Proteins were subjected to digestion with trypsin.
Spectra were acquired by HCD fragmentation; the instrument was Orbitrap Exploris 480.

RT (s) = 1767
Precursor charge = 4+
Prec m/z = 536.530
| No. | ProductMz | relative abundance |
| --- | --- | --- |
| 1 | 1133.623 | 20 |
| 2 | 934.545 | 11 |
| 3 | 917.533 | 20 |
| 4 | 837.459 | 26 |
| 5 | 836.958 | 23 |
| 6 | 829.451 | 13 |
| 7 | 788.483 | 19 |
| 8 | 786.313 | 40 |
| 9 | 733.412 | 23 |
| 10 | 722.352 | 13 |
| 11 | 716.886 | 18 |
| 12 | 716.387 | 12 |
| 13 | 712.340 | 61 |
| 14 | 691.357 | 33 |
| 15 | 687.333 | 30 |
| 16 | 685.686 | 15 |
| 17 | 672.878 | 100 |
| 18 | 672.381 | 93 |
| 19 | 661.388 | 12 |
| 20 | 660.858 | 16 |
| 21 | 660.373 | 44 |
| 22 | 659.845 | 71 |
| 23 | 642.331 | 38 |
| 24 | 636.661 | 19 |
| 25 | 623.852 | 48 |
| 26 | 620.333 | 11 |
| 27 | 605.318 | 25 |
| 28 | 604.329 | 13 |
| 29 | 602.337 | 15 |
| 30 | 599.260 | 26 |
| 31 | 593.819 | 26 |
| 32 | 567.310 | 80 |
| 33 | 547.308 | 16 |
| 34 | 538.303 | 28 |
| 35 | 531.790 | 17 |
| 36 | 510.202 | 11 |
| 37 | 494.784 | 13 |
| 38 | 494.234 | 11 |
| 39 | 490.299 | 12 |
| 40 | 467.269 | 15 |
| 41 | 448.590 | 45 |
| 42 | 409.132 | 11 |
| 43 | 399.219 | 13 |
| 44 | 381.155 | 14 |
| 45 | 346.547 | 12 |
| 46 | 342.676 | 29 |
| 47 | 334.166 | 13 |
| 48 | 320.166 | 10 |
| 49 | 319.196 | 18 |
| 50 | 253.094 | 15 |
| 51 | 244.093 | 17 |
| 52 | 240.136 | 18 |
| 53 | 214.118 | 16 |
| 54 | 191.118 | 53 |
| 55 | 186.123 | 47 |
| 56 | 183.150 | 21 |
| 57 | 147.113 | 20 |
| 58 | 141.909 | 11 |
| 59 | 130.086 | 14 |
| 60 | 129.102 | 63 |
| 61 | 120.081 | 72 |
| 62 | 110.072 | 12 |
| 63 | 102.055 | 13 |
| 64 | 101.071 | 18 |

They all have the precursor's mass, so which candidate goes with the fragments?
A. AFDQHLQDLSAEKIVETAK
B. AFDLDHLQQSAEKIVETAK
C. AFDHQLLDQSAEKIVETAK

C
Per candidate, the matched b and y ions number 12 for A, 10 for B and 15 for C.

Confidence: 99%
Marked peaks:
  101.071 imm(Q)
  102.055 imm(E)
  110.072 imm(H)
  120.081 imm(F)
  129.102 y1-H2O
  130.086 y1-NH3
  147.113 y1
  191.118 a2
  319.196 y3
  494.234 internal DHQL
  494.784 y9++
  538.303 y10++
  547.308 y5
  593.819 y11-NH3++
  599.260 b5
  602.337 y11++
  642.331 y17+++
  659.845 y12++
  691.357 y18+++
  712.340 b6
  716.387 y13++
  716.886 y13++ M+1
  788.483 y7
  836.958 y15++
  837.459 y15++ M+1
  917.533 y8